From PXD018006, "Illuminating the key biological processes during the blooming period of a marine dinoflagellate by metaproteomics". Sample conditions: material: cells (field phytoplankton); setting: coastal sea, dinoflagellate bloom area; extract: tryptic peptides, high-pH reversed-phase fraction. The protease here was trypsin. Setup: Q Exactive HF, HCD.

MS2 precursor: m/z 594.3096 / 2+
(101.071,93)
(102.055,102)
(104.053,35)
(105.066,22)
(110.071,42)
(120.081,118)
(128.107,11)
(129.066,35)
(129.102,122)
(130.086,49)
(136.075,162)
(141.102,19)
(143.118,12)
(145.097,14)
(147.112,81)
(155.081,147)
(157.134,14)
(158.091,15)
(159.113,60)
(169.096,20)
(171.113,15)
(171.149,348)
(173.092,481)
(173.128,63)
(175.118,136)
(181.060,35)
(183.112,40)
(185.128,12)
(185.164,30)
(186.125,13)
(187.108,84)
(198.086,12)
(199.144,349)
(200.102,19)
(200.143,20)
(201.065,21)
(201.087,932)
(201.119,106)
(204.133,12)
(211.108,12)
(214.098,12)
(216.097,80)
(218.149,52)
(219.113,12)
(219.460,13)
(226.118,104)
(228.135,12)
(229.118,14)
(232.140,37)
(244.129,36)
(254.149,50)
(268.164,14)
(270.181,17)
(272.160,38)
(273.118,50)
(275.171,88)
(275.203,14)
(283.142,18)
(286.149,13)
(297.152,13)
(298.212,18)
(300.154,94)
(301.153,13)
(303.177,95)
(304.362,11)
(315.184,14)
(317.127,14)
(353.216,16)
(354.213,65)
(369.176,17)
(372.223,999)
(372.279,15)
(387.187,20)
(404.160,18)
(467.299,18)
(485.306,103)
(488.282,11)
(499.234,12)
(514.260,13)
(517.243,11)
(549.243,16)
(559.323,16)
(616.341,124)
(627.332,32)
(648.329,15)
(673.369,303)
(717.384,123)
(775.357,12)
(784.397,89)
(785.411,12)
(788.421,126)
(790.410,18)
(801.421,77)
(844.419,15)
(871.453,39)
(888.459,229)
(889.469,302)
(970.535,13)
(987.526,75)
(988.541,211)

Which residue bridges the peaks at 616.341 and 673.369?
Delta = 57.028; match: glycine (G) (residue mass 57.021).

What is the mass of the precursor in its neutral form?
1186.605 Da; that is (m/z − 1.00728) times 2.

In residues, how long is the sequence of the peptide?
A total of 12 residues.

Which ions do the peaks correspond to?
y1 147.112; y2 218.149; y3 275.171; y4 372.223; y5 485.306; y6 616.341; y7 673.369; y8 801.421; y9 888.459; y10 987.526; b2 201.087; b3 300.154; b4 387.187; y1-18 129.102; y1-17 130.086; y4-18 354.213; y8-17 784.397; b4-18 369.176; a2 173.092; a3 272.160; int(GA) 129.066; int(PG) 155.081; int(VS-28) 159.113; int(VS-18) 169.096; int(VS) 187.108; int(SQ-18) 198.086; int(EV-18) 211.108; int(SQ) 216.097; int(PGA) 226.118; int(EV) 229.118; int(LPG) 268.164; int(SQG) 273.118; int(QGM) 317.127; int(SQGM) 404.160; immonium Q 101.071; immonium E 102.055; immonium M 104.053

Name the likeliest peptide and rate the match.
AEVSQGMLPGAK
Confidence: confident, 99%

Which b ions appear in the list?
b2, b3 and b4.

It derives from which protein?
PspA/IM30 family protein (PCOR1329_LOCUS5771, A0ABN9PXF2, Prorocentrum cordatum), residues 101 to 112.